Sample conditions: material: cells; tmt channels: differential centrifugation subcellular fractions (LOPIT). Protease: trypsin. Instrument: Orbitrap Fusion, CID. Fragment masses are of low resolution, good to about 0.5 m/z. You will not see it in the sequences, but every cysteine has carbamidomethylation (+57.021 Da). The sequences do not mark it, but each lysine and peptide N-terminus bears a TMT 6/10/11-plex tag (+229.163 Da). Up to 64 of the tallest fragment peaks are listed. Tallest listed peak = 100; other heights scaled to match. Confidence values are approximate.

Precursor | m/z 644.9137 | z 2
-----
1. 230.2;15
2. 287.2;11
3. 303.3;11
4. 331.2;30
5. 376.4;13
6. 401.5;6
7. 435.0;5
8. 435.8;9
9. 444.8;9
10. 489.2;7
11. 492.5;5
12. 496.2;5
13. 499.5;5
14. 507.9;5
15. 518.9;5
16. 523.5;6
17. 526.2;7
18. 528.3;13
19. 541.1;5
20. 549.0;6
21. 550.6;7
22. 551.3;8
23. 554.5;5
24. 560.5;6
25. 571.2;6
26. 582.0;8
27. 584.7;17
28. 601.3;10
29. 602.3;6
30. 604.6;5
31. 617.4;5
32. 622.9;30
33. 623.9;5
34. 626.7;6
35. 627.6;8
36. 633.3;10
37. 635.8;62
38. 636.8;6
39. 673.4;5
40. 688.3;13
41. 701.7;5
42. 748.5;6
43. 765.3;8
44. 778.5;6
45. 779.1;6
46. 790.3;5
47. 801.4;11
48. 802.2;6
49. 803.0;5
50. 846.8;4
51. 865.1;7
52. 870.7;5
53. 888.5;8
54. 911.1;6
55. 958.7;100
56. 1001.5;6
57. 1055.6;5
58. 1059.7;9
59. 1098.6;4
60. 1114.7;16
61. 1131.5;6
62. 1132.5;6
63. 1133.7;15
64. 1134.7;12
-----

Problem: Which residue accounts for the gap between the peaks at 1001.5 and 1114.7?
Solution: A residue mass of 113.1, that of leucine or isoleucine (L/I), matches the observed gap of 113.2.

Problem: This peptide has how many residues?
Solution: 9 residues.

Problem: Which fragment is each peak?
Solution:
401.5,y3
601.3,y5
748.5,y6
958.7,y8
331.2,b1
688.3,b4
801.4,b5
888.5,b6
1001.5,b7
1114.7,b8
523.5,b3-H2O
303.3,a1
635.8,precursor-H2O²⁺
802.2,b5+i

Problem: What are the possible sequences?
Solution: TPLFISLLR
Posterior probability: 99%